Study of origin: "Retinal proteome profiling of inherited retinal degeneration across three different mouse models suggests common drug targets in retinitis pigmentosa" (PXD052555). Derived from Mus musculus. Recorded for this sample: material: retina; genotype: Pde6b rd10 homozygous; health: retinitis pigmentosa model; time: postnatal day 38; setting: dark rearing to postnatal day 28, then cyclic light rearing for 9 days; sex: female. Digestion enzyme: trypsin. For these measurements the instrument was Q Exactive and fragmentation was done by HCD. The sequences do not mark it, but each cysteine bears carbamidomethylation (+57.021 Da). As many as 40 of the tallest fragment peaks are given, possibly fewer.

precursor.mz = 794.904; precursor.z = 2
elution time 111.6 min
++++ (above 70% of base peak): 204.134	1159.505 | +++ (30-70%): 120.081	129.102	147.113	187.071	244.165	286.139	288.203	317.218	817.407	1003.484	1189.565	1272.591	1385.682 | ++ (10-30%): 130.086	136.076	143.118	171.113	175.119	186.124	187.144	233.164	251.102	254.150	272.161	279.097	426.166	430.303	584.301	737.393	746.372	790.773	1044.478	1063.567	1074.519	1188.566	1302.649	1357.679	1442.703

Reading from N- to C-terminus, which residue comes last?
It is lysine (K).

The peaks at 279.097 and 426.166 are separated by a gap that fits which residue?
The distance between the peaks is 147.069, which fits the residue mass of phenylalanine (F), 147.068.

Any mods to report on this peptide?
No, there is none to report.

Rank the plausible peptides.
DYFLFRDSDILGK
Probability correct: 99%

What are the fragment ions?
1159.505 b9 | 204.134 y2 | 1272.591 b10 | 129.102 y1-H2O | 1385.682 b11 | 317.218 y3 | 147.113 y1 | 120.081 immonium F | 251.102 a2 | 430.303 y4 | 136.076 immonium Y | 279.097 b2 | 737.393 y12++ | 186.124 y2-H2O | 1357.679 a11 | 143.118 internal LG-CO | 130.086 y1-NH3 | 1442.703 b12 | 426.166 b3 | 171.113 internal LG | 1044.478 b8

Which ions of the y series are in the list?
y1, y2, y3, y4 and y12.

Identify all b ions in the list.
b2, b3, b8, b9, b10, b11 and b12.

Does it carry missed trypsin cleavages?
Cleavage did not occur after R6; the total is 1.

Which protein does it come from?
10 kDa heat shock protein, mitochondrial (Hspe1, Q64433), residues 87 to 99; the same sequence is also encoded elsewhere (other genes: 1).